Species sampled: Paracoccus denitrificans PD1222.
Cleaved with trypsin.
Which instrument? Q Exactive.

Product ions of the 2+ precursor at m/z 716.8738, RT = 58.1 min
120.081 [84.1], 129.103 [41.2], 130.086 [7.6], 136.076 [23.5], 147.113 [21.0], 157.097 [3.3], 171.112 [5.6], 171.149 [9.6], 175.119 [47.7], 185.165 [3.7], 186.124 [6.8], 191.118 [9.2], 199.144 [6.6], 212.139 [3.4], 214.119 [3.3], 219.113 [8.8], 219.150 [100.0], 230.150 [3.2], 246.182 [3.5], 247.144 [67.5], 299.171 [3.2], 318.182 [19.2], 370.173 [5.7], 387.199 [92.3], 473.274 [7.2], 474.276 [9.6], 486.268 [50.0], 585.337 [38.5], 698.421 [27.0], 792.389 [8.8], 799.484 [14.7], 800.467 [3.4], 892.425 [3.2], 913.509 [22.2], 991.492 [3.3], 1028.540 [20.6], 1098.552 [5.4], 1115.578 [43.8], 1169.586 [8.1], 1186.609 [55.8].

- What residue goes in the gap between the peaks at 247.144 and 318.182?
  A residue mass of 71.037, that of alanine (A), matches the observed gap of 71.038.

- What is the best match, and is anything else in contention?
  VFASDNTLVVPDR
P(correct): 0.99
Not ruled out: none found

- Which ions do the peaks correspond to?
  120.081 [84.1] imm(F), 129.103 [41.2] none, 130.086 [7.6] none, 136.076 [23.5] none, 147.113 [21.0] none, 157.097 [3.3] none, 171.112 [5.6] none, 171.149 [9.6] int VV-CO, 175.119 [47.7] y1, 185.165 [3.7] none, 186.124 [6.8] none, 191.118 [9.2] int FA-CO, 199.144 [6.6] int VV, 212.139 [3.4] none, 214.119 [3.3] none, 219.113 [8.8] int FA, 219.150 [100.0] a2, 230.150 [3.2] none, 246.182 [3.5] none, 247.144 [67.5] b2, 299.171 [3.2] none, 318.182 [19.2] b3, 370.173 [5.7] y3-NH3, 387.199 [92.3] y3, 473.274 [7.2] none, 474.276 [9.6] none, 486.268 [50.0] y4, 585.337 [38.5] y5, 698.421 [27.0] y6, 792.389 [8.8] none, 799.484 [14.7] none, 800.467 [3.4] none, 892.425 [3.2] none, 913.509 [22.2] y8, 991.492 [3.3] none, 1028.540 [20.6] y9, 1098.552 [5.4] y10-NH3, 1115.578 [43.8] y10, 1169.586 [8.1] y11-NH3, 1186.609 [55.8] y11.

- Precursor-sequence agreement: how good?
  theoretical_mz=716.8752; error=-1.9 ppm.

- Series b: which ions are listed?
  b2 and b3.

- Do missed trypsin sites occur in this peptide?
  No site was missed.